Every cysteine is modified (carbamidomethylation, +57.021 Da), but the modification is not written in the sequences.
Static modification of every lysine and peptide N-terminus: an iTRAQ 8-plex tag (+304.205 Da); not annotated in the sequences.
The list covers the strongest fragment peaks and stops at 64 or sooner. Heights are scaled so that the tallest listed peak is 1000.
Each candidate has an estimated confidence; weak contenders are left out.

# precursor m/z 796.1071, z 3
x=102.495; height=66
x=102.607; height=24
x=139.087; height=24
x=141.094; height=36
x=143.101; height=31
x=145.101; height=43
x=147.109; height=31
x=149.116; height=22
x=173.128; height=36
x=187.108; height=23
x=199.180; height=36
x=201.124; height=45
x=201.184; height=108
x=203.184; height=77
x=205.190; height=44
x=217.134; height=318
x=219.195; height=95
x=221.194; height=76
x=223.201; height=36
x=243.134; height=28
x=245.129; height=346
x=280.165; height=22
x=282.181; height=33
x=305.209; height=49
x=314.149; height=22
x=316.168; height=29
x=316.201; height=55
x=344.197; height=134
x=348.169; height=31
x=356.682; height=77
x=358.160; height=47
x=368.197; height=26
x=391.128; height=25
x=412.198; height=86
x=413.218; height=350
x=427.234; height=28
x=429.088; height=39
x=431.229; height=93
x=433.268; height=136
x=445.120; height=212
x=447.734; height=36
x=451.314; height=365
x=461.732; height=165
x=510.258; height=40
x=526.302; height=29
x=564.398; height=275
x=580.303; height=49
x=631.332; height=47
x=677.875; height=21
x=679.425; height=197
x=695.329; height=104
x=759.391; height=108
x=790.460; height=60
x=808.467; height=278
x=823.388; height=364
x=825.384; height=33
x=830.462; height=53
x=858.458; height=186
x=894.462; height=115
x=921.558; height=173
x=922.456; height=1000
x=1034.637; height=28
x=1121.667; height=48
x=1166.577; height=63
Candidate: QM(ox)DQVPFVSLIEDLK [firm, 99%]
Theoretical neutral mass: 2385.3075 Da
Mass error: -3.4 ppm
Explained intensity: 69%
Peak annotations: 451.31 is y1; 564.40 is y2; 679.43 is y3; 808.47 is y4; 921.56 is y5; 1034.64 is y6; 1121.67 is y7; 433.27 is b1; 580.30 is b2; 695.33 is b3; 823.39 is b4; 922.46 is b5; 1166.58 is b7; 790.46 is y4-H2O; 631.33 is b3-CH4SO; 759.39 is b4-CH4SO; 858.46 is b5-CH4SO; 894.46 is a5; 173.13 is int. SL-CO; 187.11 is int. VS; 201.12 is int. SL; 217.13 is int. PF-CO; 243.13 is int. IE; 245.13 is int. PF; 344.20 is int. VPF; 358.16 is int. IED; 391.13 is int. M(ox)DQ; 431.23 is int. PFVS; 305.21 is tag ion

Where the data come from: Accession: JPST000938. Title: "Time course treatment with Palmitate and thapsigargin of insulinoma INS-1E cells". Sample origin: Rattus rattus. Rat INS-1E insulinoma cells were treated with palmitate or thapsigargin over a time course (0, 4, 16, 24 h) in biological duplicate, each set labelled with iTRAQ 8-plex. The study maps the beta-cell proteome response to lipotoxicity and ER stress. Experimental condition: material: INS-1E insulinoma cells; strain: INS-1E. Enzyme: trypsin. Fragmentation was carried out by HCD, with LTQ Orbitrap Velos as the instrument.